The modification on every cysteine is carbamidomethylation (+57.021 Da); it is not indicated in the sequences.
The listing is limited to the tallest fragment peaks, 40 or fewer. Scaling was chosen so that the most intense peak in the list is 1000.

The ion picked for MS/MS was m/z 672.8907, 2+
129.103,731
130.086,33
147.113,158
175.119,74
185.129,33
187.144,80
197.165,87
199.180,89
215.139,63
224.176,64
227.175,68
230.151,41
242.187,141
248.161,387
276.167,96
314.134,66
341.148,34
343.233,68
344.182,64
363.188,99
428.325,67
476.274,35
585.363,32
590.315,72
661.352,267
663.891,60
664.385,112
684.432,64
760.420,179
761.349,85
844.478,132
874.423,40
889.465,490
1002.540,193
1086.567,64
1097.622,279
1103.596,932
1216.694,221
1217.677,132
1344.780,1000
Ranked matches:
  KLTIEVANLDTK (prob. 0.99)
PTMs: none
Formula: C59H105N15O20
Monoisotopic mass: 1343.7660 Da
Precursor mass error: +0.6 ppm
Explained intensity: 82%
Bond coverage: 10 of 11
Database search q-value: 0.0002
Precursor neutral mass: 1343.767 Da
Residues the ladder does not order: K1-L2
Identified fragments: {"y1-H2O": 129.103, "y1-NH3": 130.086, "y1": 147.113, "int. LT-CO": 187.144, "int. LT": 215.139, "b2-H2O": 224.176, "y2-H2O": 230.151, "b2": 242.187, "y2": 248.161, "b3": 343.233, "int. TIE": 344.182, "y3": 363.188, "y4": 476.274, "b5": 585.363, "y5": 590.315, "y6": 661.352, "prec-H2O++": 663.891, "prec-NH3++": 664.385, "b6": 684.432, "y7": 760.420, "y8": 889.465, "y9": 1002.540, "y10-NH3": 1086.567, "b10": 1097.622, "y10": 1103.596, "prec": 1344.780}

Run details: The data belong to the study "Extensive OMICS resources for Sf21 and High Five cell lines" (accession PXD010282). The study covers Spodoptera frugiperda and Trichoplusia ni. Protease used: trypsin. Multiply charged fragments may be listed at their singly charged m/z, since the data were charge-deconvoluted.